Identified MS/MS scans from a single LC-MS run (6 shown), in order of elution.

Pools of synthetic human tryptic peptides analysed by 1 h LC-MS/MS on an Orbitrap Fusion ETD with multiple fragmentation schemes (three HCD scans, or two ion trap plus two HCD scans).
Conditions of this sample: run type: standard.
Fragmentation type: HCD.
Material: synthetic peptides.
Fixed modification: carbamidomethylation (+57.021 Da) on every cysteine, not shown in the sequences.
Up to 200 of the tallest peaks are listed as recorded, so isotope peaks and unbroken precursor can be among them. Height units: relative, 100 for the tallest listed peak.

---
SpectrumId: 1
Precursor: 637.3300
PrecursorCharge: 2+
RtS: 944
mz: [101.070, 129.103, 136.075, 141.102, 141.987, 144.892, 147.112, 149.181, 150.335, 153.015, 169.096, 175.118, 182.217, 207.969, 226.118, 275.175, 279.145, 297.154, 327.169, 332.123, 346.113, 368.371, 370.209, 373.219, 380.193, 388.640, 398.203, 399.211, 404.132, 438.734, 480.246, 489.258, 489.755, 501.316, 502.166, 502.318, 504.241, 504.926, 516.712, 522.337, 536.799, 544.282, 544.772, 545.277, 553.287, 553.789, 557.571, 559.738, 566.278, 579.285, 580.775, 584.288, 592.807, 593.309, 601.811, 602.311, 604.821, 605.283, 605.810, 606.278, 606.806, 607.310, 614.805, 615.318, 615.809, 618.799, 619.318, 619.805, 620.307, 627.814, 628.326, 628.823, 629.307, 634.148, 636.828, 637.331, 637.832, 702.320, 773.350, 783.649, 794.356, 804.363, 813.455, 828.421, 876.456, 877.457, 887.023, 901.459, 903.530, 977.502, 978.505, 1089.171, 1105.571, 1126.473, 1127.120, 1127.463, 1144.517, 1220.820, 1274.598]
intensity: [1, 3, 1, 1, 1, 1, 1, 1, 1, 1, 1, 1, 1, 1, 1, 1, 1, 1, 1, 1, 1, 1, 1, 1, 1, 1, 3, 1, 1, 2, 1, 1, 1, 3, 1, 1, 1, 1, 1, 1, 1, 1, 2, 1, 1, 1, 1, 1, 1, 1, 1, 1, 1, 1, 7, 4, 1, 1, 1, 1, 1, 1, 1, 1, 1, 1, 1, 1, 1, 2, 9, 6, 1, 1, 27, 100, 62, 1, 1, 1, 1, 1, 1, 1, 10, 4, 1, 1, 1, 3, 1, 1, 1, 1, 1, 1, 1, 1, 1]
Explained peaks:
637.331,prec^2
637.832,prec^2 isotope
876.456,y7
628.326,prec-H2O^2
601.811,y10^2
628.823,prec-H2O^2 isotope
877.457,y7 isotope
602.311,y10^2 isotope
398.203,b4
977.502,y8
501.316,y4
544.772,y9-NH3^2
438.734,y7^2
553.287,y9^2
545.277,y9-NH3^2 isotope
1105.571,y9
978.505,y8 isotope
373.219,y3
175.118,y1
380.193,b4-H2O
544.282,y9-H2O^2
773.350,b7
226.118,int(PQ)
553.789,y9^2 isotope
101.070,immonium Q
169.096,b2
489.258,y8^2
593.309,y10-NH3^2
141.102,a2
901.459,b8
489.755,y8^2 isotope
279.145,b3-H2O
592.807,y10-H2O^2
480.246,y8-H2O^2
136.075,immonium Y
297.154,b3
327.169,int(PQT)
504.241,int(PYDK)
399.211,b4 isotope
502.318,y4 isotope
370.209,a4
Match: APQTPYDKPTR
Conf.: firm, 99%
Molecular formula: C56H88N16O18
Monoisotopic mass: 1272.6463 Da

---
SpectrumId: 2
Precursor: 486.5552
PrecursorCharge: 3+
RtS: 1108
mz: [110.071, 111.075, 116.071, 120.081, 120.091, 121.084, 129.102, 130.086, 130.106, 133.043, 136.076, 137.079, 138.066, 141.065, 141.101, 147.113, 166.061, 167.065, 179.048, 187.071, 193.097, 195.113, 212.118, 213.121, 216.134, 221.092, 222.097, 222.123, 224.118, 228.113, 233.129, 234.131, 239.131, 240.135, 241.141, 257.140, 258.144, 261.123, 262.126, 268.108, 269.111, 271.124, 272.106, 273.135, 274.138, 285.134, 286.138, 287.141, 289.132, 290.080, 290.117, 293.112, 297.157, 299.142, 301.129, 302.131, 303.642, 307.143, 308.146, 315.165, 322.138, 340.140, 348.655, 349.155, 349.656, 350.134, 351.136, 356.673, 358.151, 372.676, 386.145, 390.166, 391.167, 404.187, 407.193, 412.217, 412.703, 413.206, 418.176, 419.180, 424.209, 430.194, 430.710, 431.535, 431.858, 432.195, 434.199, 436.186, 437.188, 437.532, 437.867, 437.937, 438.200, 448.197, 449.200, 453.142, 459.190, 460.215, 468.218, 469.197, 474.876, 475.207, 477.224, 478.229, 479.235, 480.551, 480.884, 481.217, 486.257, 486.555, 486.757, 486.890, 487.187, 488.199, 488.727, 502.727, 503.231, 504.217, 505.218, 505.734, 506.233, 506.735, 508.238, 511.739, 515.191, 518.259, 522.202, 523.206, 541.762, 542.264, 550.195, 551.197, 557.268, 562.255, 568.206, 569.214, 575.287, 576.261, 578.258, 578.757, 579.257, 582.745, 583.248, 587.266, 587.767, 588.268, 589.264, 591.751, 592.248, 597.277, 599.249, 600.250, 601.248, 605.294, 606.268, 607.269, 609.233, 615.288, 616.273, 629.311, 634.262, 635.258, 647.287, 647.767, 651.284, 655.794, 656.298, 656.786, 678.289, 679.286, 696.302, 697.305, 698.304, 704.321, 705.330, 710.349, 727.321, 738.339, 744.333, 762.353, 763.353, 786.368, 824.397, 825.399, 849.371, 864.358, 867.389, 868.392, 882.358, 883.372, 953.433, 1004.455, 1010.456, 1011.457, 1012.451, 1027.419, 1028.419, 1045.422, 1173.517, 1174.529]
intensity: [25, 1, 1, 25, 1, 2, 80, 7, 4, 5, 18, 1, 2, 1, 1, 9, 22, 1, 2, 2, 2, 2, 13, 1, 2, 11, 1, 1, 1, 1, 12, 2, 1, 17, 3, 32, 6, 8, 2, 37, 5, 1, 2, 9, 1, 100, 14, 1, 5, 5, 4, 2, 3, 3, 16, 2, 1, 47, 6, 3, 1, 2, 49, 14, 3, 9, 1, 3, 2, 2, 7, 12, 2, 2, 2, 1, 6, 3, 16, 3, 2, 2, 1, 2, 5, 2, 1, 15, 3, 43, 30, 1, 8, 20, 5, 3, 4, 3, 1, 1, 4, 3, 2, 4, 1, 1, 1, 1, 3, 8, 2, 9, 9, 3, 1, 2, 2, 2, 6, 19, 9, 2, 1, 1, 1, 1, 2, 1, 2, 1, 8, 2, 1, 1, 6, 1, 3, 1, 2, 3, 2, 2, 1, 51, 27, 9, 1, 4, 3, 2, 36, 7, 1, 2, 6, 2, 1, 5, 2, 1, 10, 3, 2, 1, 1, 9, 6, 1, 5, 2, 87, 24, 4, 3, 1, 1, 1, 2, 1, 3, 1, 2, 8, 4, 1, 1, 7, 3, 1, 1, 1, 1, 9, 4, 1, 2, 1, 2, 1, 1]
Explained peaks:
285.134,b2
696.302,y5
129.102,y1-H2O
587.266,y9^2
348.655,y5^2
307.143,y2
437.532,y10^3
599.249,y4
257.140,a2
437.867,y10^3 isotope
587.767,y9^2 isotope
110.071,immonium H
120.081,immonium F
697.305,y5 isotope
448.197,b3
505.734,y8^2
136.076,immonium Y
240.135,int(EK-H2O)
301.129,int(HY)
418.176,y3-H2O
436.186,y3
349.155,y5^2 isotope
286.138,b2 isotope
233.129,int(PY-CO)
390.166,int(PYE)
221.092,int(YG)
634.262,b5
655.794,y10^2
273.135,int(HY-CO)
588.268,y9^2 2nd isotope
506.233,y8^2 isotope
350.134,int(YGE)
147.113,y1
1010.456,y8
486.890,prec^3 isotope
486.555,prec^3
550.195,int(PYEC)
261.123,int(PY)
824.397,y6
438.200,y10^3 2nd isotope
600.250,y4 isotope
130.086,y1-NH3
412.703,y6^2
505.218,b4
656.298,y10^2 isotope
308.146,y2 isotope
258.144,int(EK)
606.268,a5
678.289,y5-H2O
289.132,y2-H2O
133.043,immonium C(cam)
290.080,int(EC)
449.200,b3 isotope
698.304,y5 2nd isotope
130.106,y1-H2O isotope
478.229,int(YGEK)
1011.457,y8 isotope
290.117,y2-NH3
825.399,y6 isotope
419.180,y3-H2O isotope
453.142,int(YEC)
578.757,y9-NH3^2
297.157,int(GEK-H2O)
437.188,y3 isotope
762.353,b6
315.165,int(GEK)
413.206,y6^2 isotope
349.656,y5^2 2nd isotope
340.140,y5-NH3^2
358.151,int(HYG)
578.258,y9-H2O^2
579.257,y9-NH3^2 isotope
551.197,int(PYEC) isotope
193.097,int(YG-CO)
647.287,y10-NH3^2
293.112,int(YE)
404.187,y6-NH3^2
506.735,y8^2 2nd isotope
607.269,a5 isotope
391.167,int(PYE) isotope
121.084,immonium F isotope
477.224,y7^2
187.071,int(GE)
234.131,int(PY-CO) isotope
302.131,int(HY) isotope
372.676,b6-H2O^2
262.126,int(PY) isotope
480.884,prec-NH3^3
1173.517,y9
511.739,b8^2
763.353,b6 isotope
518.259,int(EKPY)
137.079,immonium Y isotope
1174.529,y9 isotope
351.136,int(YGE) isotope
480.551,prec-H2O^3
287.141,b2 2nd isotope
647.767,b10-NH3^2
953.433,y7
576.261,b9^2
468.218,y7-H2O^2
1004.455,b8-H2O
274.138,int(HY-CO) isotope
222.097,int(YG) isotope
111.075,immonium H isotope
412.217,int(GEKP)
479.235,int(YGEK) isotope
601.248,y4 2nd isotope
481.217,prec-NH3^3 isotope
Match: FHYGEKPYECK
Conf.: firm, 99%
Molecular formula: C67H92N16O19S
Monoisotopic mass: 1456.6445 Da

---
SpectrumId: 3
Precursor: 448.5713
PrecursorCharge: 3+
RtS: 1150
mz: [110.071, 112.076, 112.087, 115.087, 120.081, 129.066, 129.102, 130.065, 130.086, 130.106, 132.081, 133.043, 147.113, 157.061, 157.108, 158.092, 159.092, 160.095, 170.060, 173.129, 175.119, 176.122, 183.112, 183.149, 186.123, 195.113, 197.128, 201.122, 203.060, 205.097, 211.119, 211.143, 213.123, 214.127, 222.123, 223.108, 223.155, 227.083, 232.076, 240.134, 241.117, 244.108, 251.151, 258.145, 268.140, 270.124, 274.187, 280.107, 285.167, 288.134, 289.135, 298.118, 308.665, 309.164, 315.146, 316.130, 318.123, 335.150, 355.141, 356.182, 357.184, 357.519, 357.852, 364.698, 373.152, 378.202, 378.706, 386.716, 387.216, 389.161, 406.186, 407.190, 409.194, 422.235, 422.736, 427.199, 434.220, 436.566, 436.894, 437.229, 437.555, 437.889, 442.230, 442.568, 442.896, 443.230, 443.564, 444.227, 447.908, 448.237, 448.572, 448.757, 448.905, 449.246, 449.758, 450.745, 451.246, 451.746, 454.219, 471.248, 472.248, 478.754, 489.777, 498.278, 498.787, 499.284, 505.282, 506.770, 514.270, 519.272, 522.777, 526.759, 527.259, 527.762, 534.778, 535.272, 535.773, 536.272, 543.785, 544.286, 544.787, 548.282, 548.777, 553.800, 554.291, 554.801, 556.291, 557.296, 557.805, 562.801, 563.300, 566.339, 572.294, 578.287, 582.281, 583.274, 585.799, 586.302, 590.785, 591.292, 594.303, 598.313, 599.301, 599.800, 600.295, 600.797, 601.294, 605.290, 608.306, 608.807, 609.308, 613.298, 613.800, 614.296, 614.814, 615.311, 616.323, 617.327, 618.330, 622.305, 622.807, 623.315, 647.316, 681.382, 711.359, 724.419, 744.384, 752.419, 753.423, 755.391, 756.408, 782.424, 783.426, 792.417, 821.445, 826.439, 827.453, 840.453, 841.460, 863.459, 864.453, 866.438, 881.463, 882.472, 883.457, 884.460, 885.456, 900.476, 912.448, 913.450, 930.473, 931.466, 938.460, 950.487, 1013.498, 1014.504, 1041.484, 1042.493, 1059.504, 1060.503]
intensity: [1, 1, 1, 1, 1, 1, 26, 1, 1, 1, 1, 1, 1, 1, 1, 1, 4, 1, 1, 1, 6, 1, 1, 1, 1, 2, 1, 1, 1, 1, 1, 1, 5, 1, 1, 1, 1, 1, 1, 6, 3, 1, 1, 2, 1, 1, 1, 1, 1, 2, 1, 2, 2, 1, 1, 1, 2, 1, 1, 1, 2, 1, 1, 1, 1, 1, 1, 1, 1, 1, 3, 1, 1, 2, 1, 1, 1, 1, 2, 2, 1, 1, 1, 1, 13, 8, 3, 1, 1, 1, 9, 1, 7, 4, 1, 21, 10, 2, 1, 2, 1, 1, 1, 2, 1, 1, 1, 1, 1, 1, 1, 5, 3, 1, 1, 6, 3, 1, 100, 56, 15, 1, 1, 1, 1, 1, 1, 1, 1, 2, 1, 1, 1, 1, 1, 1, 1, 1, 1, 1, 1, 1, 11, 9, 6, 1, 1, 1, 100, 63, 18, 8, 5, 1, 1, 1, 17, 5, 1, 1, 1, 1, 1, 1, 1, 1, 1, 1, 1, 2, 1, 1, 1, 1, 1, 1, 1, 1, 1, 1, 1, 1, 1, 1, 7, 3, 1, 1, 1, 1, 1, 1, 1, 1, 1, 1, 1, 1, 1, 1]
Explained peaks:
608.306,y10^2
543.785,y9^2
608.807,y10^2 isotope
544.286,y9^2 isotope
450.745,y8^2
609.308,y10^2 2nd isotope
616.323,y5
544.787,y9^2 2nd isotope
442.896,prec-NH3^3
599.301,y5-NH3
451.246,y8^2 isotope
448.572,prec^3
443.230,prec-NH3^3 isotope
448.905,prec^3 isotope
883.457,y8-NH3
175.119,y1
240.134,b2-H2O
535.272,y9-NH3^2
617.327,y5 isotope
159.092,immonium W
535.773,y9-NH3^2 isotope
241.117,b2-NH3
884.460,y8-NH3 isotope
443.564,prec-NH3^3 2nd isotope
406.186,y3
471.248,int(WGAR)
318.123,y2-NH3
451.746,y8^2 2nd isotope
258.145,b2
288.134,int(EW-CO)
308.665,y5^2
298.118,int(EW-H2O)
422.235,y7^2
755.391,y6-NH3
826.439,y7-NH3
112.087,immonium R-NH3
158.092,y1-NH3
378.202,y6-NH3^2
355.141,int(EWG-H2O)
519.272,y4
356.182,b6-NH3^2
133.043,immonium C(cam)
389.161,y3-NH3
618.330,y5 2nd isotope
364.698,b6^2
386.716,y6^2
335.150,y2
129.066,int(GA)
442.230,y8-NH3^2
285.167,int(GAR)
885.456,y8-NH3 2nd isotope
536.272,y9-NH3^2 2nd isotope
309.164,y5^2 isotope
244.108,int(WG)
183.149,int(PL-CO)
316.130,int(EW)
422.736,y7^2 isotope
444.227,b3
472.248,int(WGAR) isotope
427.199,b3-NH3
211.143,int(PL)
176.122,y1 isotope
378.706,y6-NH3^2 isotope
407.190,y3 isotope
711.359,b6-NH3
505.282,b9^2
157.108,y1-H2O
160.095,immonium W isotope
373.152,int(EWG)
232.076,int(AC)
387.216,y6^2 isotope
900.476,y8
315.146,int(WGA)
289.135,int(EW-CO) isotope
Match: KEWGARPLACR
Conf.: firm, 99%
Molecular formula: C58H94N20O15S
Monoisotopic mass: 1342.6928 Da

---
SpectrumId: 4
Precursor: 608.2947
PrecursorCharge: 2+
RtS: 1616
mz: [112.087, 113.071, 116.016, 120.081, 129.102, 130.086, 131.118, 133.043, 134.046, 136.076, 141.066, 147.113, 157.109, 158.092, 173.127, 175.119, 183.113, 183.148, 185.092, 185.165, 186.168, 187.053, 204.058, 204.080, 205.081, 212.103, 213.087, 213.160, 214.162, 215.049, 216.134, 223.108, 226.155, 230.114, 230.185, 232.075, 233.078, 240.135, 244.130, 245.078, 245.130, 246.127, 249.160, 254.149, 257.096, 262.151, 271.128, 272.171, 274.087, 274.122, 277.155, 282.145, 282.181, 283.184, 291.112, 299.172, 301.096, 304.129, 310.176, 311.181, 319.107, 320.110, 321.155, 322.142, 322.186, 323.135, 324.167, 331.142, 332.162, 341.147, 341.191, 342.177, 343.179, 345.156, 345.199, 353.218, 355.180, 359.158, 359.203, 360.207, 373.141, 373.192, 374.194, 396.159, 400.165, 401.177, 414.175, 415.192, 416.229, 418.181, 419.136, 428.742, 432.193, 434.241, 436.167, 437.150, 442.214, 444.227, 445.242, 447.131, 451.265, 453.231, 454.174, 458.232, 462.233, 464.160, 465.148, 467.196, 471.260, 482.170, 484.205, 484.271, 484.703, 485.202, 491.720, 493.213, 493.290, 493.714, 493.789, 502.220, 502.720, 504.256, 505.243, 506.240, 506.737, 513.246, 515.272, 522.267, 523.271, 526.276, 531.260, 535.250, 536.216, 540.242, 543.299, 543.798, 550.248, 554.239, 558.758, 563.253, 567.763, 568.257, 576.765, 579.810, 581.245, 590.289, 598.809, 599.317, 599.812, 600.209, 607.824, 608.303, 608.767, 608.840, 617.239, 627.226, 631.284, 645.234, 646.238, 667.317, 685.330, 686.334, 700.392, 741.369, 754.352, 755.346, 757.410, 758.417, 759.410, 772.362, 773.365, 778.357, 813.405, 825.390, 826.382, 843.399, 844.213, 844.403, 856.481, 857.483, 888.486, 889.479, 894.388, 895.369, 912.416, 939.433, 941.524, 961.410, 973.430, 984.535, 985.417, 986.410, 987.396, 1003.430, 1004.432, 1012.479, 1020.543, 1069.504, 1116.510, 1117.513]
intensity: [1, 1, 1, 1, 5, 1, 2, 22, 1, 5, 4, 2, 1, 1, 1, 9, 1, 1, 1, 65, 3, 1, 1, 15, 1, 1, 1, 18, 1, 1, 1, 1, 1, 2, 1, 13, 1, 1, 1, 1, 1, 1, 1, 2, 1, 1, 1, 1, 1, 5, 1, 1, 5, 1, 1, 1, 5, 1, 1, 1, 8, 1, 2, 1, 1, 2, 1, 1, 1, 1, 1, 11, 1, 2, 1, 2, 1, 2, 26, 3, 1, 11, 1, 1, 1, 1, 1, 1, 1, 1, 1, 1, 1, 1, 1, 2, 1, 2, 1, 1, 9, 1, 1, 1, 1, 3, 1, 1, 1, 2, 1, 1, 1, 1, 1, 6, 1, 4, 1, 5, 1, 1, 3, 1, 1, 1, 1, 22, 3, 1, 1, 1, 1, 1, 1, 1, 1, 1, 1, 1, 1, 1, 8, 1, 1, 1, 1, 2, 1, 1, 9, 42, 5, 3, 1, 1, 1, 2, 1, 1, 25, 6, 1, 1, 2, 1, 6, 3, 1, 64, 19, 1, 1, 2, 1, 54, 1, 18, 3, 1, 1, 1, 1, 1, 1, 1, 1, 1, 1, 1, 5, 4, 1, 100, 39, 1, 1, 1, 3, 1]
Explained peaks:
1003.430,y8
185.165,a2
772.362,y6
843.399,y7
1004.432,y8 isotope
359.203,y3
685.330,y5
522.267,y4
133.043,immonium C(cam)
773.365,y6 isotope
213.160,b2
844.403,y7 isotope
204.080,int(CA-CO)
232.075,int(CA)
373.192,b3
342.177,y3-NH3
175.119,y1
319.107,int(CAS)
493.213,y8-H2O^2
686.334,y5 isotope
301.096,int(CAS-H2O)
502.220,y8^2
136.076,immonium Y
985.417,y8-H2O
274.122,int(IC)
493.714,y8-H2O^2 isotope
523.271,y4 isotope
186.168,a2 isotope
1116.510,y9
505.243,y4-NH3
360.207,y3 isotope
825.390,y7-H2O
754.352,y6-H2O
444.227,b4
345.156,int(ICA)
482.170,int(CASY)
262.151,y2
158.092,y1-NH3
502.720,y8^2 isotope
1117.513,y9 isotope
214.162,b2 isotope
304.129,int(ASY-H2O)
246.127,int(IC-CO)
345.199,a3
374.194,b3 isotope
531.260,b5
558.758,y9^2
513.246,b5-H2O
485.202,int(ASYY)
343.179,y3-NH3 isotope
320.110,int(CAS) isotope
112.087,immonium R-NH3
355.180,b3-H2O
504.256,y4-H2O
341.191,y3-H2O
185.092,int(PS)
432.193,int(ICAS)
667.317,y5-H2O
233.078,int(CA) isotope
416.229,a4
205.081,int(CA-CO) isotope
322.142,int(ASY)
550.248,y9-NH3^2
157.109,y1-H2O
134.046,immonium C(cam) isotope
Match: VICASYYPSR
Conf.: firm, 99%
Molecular formula: C54H82N14O16S
Monoisotopic mass: 1214.5754 Da

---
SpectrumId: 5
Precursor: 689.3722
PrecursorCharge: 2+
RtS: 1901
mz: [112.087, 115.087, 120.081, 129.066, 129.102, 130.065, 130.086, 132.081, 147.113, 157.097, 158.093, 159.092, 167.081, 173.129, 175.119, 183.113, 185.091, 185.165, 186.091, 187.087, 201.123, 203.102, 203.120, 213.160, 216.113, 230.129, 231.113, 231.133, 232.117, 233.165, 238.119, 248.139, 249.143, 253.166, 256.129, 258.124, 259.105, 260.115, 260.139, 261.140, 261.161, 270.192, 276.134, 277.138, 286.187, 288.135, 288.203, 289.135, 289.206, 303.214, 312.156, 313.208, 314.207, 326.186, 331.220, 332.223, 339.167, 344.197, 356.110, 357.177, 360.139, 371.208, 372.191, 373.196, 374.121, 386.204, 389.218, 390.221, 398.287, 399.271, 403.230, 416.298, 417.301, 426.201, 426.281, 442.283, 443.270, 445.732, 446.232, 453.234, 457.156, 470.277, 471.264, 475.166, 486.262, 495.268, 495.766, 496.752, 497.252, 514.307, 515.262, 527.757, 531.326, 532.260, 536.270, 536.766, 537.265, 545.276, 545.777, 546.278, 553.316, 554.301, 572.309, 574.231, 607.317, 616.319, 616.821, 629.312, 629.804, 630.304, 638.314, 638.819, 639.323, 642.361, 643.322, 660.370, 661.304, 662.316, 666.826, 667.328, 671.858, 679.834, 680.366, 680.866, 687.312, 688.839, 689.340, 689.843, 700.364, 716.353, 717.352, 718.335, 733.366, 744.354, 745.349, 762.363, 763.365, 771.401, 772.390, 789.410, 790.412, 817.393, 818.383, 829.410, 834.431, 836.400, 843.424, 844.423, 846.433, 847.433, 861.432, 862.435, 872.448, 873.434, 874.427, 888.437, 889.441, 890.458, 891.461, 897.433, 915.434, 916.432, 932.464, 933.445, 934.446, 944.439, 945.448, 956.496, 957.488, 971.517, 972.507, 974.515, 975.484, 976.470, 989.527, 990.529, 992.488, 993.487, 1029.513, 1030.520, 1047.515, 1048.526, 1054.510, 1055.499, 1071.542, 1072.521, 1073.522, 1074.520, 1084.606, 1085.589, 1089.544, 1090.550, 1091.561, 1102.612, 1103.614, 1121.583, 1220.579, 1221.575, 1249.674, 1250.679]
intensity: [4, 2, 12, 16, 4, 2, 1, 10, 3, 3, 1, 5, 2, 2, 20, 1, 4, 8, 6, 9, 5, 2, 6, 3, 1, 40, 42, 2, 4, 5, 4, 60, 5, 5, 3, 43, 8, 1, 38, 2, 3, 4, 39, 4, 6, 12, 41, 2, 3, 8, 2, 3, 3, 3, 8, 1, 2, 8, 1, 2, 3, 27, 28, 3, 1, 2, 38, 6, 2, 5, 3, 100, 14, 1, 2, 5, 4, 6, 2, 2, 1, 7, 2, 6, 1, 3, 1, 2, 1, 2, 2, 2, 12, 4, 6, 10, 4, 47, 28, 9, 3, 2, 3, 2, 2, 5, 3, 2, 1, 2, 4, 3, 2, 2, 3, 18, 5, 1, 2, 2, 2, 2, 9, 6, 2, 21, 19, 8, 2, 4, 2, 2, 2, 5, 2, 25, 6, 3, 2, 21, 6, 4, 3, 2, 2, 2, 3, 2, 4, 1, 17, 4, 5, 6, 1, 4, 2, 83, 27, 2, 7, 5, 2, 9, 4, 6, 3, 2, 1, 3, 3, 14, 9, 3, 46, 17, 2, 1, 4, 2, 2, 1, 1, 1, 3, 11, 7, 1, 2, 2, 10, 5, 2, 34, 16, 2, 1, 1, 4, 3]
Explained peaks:
416.298,y3
890.458,y7
248.139,a2
989.527,y8
258.124,b2-H2O
276.134,b2
389.218,b3
1102.612,y9
372.191,b3-NH3
371.208,b3-H2O
891.461,y7 isotope
789.410,y6
660.370,y5
990.529,y8 isotope
1103.614,y9 isotope
417.301,y3 isotope
120.081,immonium F
531.326,y4
680.366,prec-H2O^2
259.105,b2-NH3
185.165,int(LV-CO)
303.214,y2
470.277,b4-H2O
680.866,prec-H2O^2 isotope
475.166,int(TEED)
873.434,y7-NH3
944.439,b8-H2O
286.187,y2-NH3
445.732,y7^2
790.412,y6 isotope
390.221,b3 isotope
872.448,y7-H2O
399.271,y3-NH3
201.123,int(VT)
249.143,a2 isotope
233.165,int(FL-CO)
616.319,b10^2
129.102,y1-H2O
1249.674,y10
112.087,immonium R-NH3
277.138,b2 isotope
270.192,int(IR)
261.161,int(FL)
373.196,b3-NH3 isotope
972.507,y8-NH3
771.401,y6-H2O
971.517,y8-H2O
572.309,b5-NH3
147.113,y1
213.160,int(LV)
495.268,y8^2
314.207,int(LVT)
360.139,int(TEE)
1250.679,y10 isotope
616.821,b10^2 isotope
945.448,b8-H2O isotope
1085.589,y9-NH3
642.361,y5-H2O
471.264,b4-NH3
173.129,int(VT-CO)
772.390,y6-NH3
1084.606,y9-H2O
386.204,y6-H2O^2
829.410,b7-H2O
446.232,y7^2 isotope
700.364,b6-H2O
398.287,y3-H2O
607.317,b10-H2O^2
374.121,int(EED)
486.262,y8-H2O^2
183.113,int(VT-H2O)
356.110,int(EED-H2O)
495.766,y8^2 isotope
130.086,y1-NH3
Match: QFLVTEEDIRK
Conf.: firm, 99%
Molecular formula: C61H100N16O20
Monoisotopic mass: 1376.7300 Da

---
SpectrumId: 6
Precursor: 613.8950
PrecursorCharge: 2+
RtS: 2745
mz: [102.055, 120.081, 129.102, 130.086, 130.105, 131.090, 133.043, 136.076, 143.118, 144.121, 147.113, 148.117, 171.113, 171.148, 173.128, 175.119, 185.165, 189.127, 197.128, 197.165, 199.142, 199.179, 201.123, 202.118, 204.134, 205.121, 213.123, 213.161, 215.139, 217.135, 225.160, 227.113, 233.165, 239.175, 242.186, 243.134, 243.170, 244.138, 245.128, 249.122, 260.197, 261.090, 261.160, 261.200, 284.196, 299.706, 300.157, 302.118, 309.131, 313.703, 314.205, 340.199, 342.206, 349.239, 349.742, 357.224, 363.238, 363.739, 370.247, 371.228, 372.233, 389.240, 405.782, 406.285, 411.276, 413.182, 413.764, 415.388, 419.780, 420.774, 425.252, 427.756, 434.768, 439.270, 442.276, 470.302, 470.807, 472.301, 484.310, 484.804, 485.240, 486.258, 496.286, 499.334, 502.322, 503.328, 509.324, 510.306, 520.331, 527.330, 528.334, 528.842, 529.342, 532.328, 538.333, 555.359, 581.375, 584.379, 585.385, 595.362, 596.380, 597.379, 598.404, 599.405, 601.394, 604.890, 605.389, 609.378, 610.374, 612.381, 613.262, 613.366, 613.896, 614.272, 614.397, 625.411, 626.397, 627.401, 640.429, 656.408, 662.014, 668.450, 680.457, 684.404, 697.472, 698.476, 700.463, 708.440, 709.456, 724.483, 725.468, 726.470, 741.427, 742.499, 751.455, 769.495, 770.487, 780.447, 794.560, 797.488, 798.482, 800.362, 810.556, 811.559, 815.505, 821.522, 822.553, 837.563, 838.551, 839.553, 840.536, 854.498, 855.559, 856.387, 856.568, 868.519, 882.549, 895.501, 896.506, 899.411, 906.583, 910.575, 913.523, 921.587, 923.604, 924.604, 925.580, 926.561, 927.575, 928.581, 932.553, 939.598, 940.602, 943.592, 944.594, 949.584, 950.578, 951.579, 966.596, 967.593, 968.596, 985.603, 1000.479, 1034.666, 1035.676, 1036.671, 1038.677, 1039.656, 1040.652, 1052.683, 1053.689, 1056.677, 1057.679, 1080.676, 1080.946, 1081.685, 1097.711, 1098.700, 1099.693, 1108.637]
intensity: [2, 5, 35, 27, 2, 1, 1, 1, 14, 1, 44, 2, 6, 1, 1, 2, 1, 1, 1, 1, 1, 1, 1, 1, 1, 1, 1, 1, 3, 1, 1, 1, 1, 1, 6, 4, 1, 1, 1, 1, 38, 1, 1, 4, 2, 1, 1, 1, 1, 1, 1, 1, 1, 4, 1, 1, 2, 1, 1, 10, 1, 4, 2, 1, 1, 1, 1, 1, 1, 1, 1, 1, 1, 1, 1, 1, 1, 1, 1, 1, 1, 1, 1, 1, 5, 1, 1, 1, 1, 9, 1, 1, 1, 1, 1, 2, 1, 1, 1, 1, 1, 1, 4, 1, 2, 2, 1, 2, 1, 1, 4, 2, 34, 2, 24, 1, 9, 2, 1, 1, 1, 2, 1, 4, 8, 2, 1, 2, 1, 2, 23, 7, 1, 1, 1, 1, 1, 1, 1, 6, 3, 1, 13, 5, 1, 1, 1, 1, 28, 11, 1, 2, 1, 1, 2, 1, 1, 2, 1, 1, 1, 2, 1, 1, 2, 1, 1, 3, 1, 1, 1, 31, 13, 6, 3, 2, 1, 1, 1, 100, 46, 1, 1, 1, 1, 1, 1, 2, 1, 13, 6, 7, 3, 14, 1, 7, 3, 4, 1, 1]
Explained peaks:
967.593,b9
968.596,b9 isotope
147.113,y1
260.197,y2
129.102,y1-H2O
613.896,prec^2
939.598,a9
838.551,b8
130.086,y1-NH3
614.397,prec^2 isotope
725.468,b7
143.118,a2
1080.676,b10
940.602,a9 isotope
1052.683,a10
810.556,a8
839.553,b8 isotope
371.228,b4
626.397,b6
527.330,b5
697.472,a7
1056.677,y9
726.470,b7 isotope
1081.685,b10 isotope
1053.689,a10 isotope
171.113,b2
242.186,y2-H2O
943.592,y8
811.559,a8 isotope
502.322,y4
243.134,int(LE)
389.240,y3
261.200,y2 isotope
598.404,a6
215.139,int(LE-CO)
1057.679,y9 isotope
926.561,y8-NH3
944.594,y8 isotope
627.401,b6 isotope
698.476,a7 isotope
609.378,b6-NH3
1039.656,y9-NH3
102.055,immonium E
708.440,b7-NH3
856.568,y7
949.584,b9-H2O
284.196,b3
148.117,y1 isotope
604.890,prec-H2O^2
363.238,b7^2
130.105,y1-H2O isotope
601.394,y5
243.170,y2-NH3
528.842,y9^2
510.306,b5-NH3
700.463,y6
821.522,b8-NH3
419.780,b8^2
605.389,prec-H2O^2 isotope
528.334,b5 isotope
313.703,b6^2
585.385,y10^2
213.161,int(VL)
372.233,b4 isotope
1040.652,y9-NH3 isotope
484.310,y4-H2O
529.342,y9^2 isotope
925.580,y8-H2O
532.328,b10-NH3^2
185.165,int(VL-CO)
199.142,int(VV)
520.331,y9-NH3^2
503.328,y4 isotope
599.405,a6 isotope
499.334,a5
1038.677,y9-H2O
201.123,int(LS)
131.090,y1-NH3 isotope
442.276,int(SRVV)
144.121,a2 isotope
173.128,int(LS-CO)
472.301,y8^2
509.324,b5-H2O
357.224,int(LSR)
244.138,int(SR)
314.205,int(LLS)
171.148,int(VV-CO)
363.739,b7^2 isotope
Match: GLLSRVVLELK
Conf.: firm, 99%
Molecular formula: C56H103N15O15
Monoisotopic mass: 1225.7758 Da